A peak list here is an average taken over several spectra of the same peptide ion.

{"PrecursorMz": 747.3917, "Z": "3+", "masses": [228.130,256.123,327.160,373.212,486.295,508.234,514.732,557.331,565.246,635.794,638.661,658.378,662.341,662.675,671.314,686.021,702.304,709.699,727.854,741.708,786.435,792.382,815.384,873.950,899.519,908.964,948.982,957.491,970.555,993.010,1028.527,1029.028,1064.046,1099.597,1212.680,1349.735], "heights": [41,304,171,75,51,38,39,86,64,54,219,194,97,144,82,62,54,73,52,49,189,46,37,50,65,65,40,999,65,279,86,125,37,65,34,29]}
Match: [+42.0106]-AAAAPAC[+57.0215]HVHIEALQTALPTR
Conf.: secure
Modified residues: acetylation on the N-terminus and carbamidomethylation on C7 | Intensity explained: 91% | Residues whose order the peaks leave open: A6-V9, P19-R21
Ion assignments:
228.130: a3
256.123: b3
327.160: b4
373.212: y3
486.295: y4
514.732: b10++
557.331: y5
565.246: int(PAC[+57.0215]HV)
635.794: b12++
658.378: y6
662.341: y18+++
662.675: y18+++ isotope
671.314: b13++
686.021: y19+++
702.304: int(PAC[+57.0215]HVH)
709.699: y20+++
727.854: b14++
741.708: prec-NH3+++
786.435: y7
899.519: y8
908.964: y16++
948.982: y17-NH3++
957.491: y17++
970.555: y9
993.010: y18++
1028.527: y19++
1029.028: y19++ isotope
1064.046: y20++
1099.597: y10
1212.680: y11
1349.735: y12

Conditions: This sample is of Zea mays origin. Peptides were fragmented with CID.